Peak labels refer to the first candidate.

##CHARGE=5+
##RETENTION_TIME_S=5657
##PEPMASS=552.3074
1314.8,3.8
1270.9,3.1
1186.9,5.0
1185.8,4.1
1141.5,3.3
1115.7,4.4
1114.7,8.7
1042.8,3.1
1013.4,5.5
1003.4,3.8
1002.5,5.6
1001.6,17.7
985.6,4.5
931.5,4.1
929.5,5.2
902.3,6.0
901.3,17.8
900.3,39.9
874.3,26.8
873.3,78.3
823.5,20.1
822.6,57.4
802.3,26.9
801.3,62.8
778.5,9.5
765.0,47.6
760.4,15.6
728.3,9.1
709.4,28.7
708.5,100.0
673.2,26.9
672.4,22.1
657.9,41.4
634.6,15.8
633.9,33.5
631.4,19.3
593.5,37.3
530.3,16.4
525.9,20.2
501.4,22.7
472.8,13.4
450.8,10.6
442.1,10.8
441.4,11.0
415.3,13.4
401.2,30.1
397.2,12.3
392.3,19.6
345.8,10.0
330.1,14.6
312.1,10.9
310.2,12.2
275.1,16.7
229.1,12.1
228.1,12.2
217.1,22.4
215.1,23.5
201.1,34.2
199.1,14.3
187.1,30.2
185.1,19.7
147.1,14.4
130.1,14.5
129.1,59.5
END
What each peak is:
147.1 → y1 +K
275.1 → y2 +K
530.3 → y5 +GVV
631.4 → y6 +T
760.4 → y7 +E
1001.6 → y9 +KL
501.4 → y9 2+
1185.8 → y11 +AI
593.5 → y11 2+
1314.8 → y12 +E
657.9 → y12 2+
708.5 → y13 2+ +T
472.8 → y13 3+
765.0 → y14 2+ +I
929.5 → y17 2+ +LTD
310.2 → b3 +TAH
397.2 → b4 +S
199.1 → b4 2+
673.2 → b6 +FE
801.3 → b7 +Q
401.2 → b7 2+
900.3 → b8 +V
450.8 → b8 2+
1013.4 → b9 +L
129.1 → y1-H2O
822.6 → y15 2+ or b15 2+
873.3 → y8 or y16 2+
1114.7 → y10 or b20 2+
802.3 → b7 M+1
901.3 → b8 M+1
1002.5 → y9 M+1
Rank 1: TAHSFEQVLTDITEAIKLETGVVKK, probability 99%
Modified residues: none
Elemental formula: C123H205N31O40
Precursor error: +1.7 ppm
Backbone bonds with an ion: 16 of 24
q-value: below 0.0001
Protein: Neuronal migration protein doublecortin (Dcx, O88809)
Protein's organism: Mus musculus
Observed mass: 2756.501 Da

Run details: Enzyme used for proteolysis: trypsin. Instrument: Orbitrap Fusion, HCD. The fragment scans are low resolution (about ±0.5 m/z).